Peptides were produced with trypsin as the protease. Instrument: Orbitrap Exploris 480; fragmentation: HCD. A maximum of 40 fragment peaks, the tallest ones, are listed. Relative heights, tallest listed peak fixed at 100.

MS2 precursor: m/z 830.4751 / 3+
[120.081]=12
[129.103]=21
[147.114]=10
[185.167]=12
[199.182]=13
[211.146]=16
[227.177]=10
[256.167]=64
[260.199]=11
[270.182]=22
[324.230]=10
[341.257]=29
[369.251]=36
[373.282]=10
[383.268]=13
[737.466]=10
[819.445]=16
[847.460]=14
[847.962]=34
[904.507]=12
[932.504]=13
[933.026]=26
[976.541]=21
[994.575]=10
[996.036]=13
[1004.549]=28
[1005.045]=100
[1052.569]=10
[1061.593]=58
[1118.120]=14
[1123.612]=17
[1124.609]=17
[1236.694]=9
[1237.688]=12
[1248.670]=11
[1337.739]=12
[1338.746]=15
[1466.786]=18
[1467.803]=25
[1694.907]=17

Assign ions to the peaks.
147.114 is y1 | 260.199 is y2 | 373.282 is y3 | 737.466 is y6 | 994.575 is y8 | 1123.612 is y9 | 1236.694 is y10 | 1337.739 is y11 | 1466.786 is y12 | 847.460 is y15++ | 932.504 is y17++ | 1004.549 is y19++ | 256.167 is b3 | 369.251 is b4 | 976.541 is y8-H2O | 996.036 is y19-NH3++ | 1052.569 is y20-NH3++ | 129.103 is a2 | 341.257 is a4 | 270.182 is internal-GVI | 383.268 is internal-GVIL | 1124.609 is y9 13C | 1237.688 is y10 13C | 1338.746 is y11 13C

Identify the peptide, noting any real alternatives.
VGVILGSGIGGIETLEEQHQVLLK
Confidence: very strong

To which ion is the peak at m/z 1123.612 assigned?
It is y9 at m/z 1123.612: the last 9 residues (EEQHQVLLK), charge 1+.

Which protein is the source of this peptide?
3-oxoacyl-[acyl-carrier-protein] synthase 2 (SAMN02745219_01232, A0A1M6EKQ5, Desulfofundulus thermosubterraneus), residues 100 to 123.

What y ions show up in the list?
y1, y2, y3, y6, y8, y9, y10, y11, y12, y15, y17 and y19.

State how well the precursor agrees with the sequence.
The calculated m/z comes out at 830.4706, for an error of +5.4 ppm.